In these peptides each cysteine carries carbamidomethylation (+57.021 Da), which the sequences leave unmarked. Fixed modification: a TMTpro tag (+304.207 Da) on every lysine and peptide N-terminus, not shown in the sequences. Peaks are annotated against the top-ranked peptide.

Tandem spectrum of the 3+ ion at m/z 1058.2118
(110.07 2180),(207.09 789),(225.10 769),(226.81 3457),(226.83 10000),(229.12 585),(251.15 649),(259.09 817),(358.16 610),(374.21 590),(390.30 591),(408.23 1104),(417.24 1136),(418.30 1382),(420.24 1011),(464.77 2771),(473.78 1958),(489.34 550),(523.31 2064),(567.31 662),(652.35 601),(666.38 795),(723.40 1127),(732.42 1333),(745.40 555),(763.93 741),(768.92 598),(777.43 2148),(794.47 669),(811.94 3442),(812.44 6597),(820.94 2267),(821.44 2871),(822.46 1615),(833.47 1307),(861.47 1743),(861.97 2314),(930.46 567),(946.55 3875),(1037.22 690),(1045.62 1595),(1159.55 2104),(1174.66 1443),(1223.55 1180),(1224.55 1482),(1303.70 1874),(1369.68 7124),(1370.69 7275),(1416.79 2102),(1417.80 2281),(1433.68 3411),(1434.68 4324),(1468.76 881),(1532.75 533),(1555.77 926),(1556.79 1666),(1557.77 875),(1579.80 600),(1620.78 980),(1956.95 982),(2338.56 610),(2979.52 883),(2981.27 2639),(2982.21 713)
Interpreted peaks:
  374.21 y3+ +QAR
  1223.55 y11+
  1433.68 y13+ +PL
  1532.75 y14+ +V
  418.30 b1+ +L
  489.34 b2+ +A
  732.42 b4+ +NE
  833.47 b5+ +T
  946.55 b6+ +L
  1045.62 b7+ +V
  1174.66 b8+ +E
  1303.70 b9+ +E
  1416.79 b10+ +L
  777.43 b11++ +H
  820.94 b12++ +S
  1159.55 y11-CH4SO+
  1369.68 y13-CH4SO+
  1468.76 y14-CH4SO+
  768.92 b11-NH3++
  811.94 b12-H2O++
  812.44 b12-NH3++
  861.47 b13-H2O++
  861.97 b13-NH3++
  390.30 a1+
  207.09 int. HS-H2O
  225.10 int. HS
  229.12 int. VE
  251.15 int. LH
  259.09 int. EE
  110.07 imm(H)
  821.44 b12++ M+1
  1224.55 y11+ M+1
  1370.69 y13-CH4SO+ M+1
  1417.80 b10+ M+1
  1434.68 y13+ M+1
Sequences that fit:
1. LANETLVEELHSVPLPASFGENM[Oxidation]QAR (almost certain)
Molecular formula: C132[13C]7H223N35[15N]2O45S
Mass error: -1.9 ppm
Matched intensity: 64%
From protein: 3,4-dihydroxy-2-butanone 4-phosphate synthase (ribA, Q6MIV8)
Protein's organism: Bdellovibrio bacteriovorus
Neutral mass: 3171.614 Da

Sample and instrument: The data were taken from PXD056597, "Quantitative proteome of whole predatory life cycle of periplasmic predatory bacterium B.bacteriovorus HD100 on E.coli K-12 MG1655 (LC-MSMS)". The sample originates from Bdellovibrio bacteriovorus HD100. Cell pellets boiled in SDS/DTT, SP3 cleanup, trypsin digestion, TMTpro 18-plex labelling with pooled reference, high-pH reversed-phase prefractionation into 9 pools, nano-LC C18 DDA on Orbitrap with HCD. Digestion of the proteins employed trypsin. The measurements were made on Orbitrap Fusion Lumos.